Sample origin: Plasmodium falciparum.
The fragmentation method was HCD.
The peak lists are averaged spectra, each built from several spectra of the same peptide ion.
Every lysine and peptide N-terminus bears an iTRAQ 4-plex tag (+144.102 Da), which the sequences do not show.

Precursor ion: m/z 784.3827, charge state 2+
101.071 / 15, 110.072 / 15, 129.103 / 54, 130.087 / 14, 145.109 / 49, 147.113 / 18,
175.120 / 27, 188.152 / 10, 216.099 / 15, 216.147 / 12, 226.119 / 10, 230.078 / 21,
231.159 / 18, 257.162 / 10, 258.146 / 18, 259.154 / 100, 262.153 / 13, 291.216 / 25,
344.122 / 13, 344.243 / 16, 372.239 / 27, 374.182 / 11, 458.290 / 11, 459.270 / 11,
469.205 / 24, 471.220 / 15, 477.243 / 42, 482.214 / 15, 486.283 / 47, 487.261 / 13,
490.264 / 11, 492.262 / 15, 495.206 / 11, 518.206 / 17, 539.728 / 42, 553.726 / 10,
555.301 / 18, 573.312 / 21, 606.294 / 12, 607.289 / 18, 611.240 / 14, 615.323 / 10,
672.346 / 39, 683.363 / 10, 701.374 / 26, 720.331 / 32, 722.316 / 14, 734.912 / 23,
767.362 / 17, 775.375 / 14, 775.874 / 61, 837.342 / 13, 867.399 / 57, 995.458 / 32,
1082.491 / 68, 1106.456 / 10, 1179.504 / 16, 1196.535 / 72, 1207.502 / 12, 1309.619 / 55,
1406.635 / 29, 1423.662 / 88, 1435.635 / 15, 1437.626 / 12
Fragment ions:
175.120 → y1 +R
262.153 → y2 +S
477.243 → y4 +SQ
720.331 → y6 +NE
867.399 → y7 +F
995.458 → y8 +Q
1082.491 → y9 +S
1196.535 → y10 +N
1309.619 → y11 +L
259.154 → b1 +N
372.239 → b2 +L
486.283 → b3 +N
573.312 → b4 +S
701.374 → b5 +Q
1179.504 → y10-NH3
555.301 → b4-H2O
683.363 → b5-H2O
231.159 → a1
344.243 → a2
458.290 → a3
775.375 → p-H2O++
775.874 → p-NH3++
216.099 → int(SQ)
101.071 → imm(Q)
145.109 → intact tag
Best candidate: NLNSQFNESQSR
ID confidence: 99%
Modified residues: only the fixed ones; Elemental formula: C61[13C]3H102N21[15N]O24; Bond coverage: 9 of 11; Order not shown by the fragments: N7-E8, S9-Q10